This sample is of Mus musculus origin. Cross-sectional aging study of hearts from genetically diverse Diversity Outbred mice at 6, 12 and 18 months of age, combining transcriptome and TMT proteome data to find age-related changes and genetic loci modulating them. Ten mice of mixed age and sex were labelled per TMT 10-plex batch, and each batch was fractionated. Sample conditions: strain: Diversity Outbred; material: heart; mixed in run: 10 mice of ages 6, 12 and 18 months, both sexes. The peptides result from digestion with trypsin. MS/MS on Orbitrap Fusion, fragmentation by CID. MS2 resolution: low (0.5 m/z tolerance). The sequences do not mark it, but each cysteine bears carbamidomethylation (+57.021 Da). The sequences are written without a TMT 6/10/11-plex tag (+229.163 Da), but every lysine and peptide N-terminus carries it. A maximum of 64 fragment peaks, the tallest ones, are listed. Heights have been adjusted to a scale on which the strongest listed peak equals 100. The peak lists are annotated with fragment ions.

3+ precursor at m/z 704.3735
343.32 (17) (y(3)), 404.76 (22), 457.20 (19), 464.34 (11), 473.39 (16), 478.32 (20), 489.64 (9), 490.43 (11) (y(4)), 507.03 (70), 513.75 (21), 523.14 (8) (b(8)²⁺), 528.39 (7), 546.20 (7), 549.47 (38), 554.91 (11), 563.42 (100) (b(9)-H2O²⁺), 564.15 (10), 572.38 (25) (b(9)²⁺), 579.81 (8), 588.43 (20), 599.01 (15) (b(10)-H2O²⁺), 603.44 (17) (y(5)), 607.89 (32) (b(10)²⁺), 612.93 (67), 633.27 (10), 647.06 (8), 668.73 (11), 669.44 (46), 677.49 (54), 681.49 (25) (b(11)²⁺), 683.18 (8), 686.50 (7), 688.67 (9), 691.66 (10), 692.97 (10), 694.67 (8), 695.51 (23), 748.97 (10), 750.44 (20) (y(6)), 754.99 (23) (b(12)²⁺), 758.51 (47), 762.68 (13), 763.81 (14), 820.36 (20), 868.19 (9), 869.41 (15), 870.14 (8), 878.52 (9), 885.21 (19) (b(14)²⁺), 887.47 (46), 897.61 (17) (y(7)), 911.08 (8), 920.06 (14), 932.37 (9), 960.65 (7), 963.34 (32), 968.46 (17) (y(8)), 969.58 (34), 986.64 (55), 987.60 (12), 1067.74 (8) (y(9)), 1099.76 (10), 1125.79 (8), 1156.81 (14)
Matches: {"VNGSEQTVVAFFIM[Oxidation]PAR": "90%"}
PTMs: oxidation on M14 | Formula: C92[13C]4H152N23[15N]O27S | Monoisotopic mass: 2110.1084 Da | Intensity explained: 27% | Neutral mass: 2110.099 Da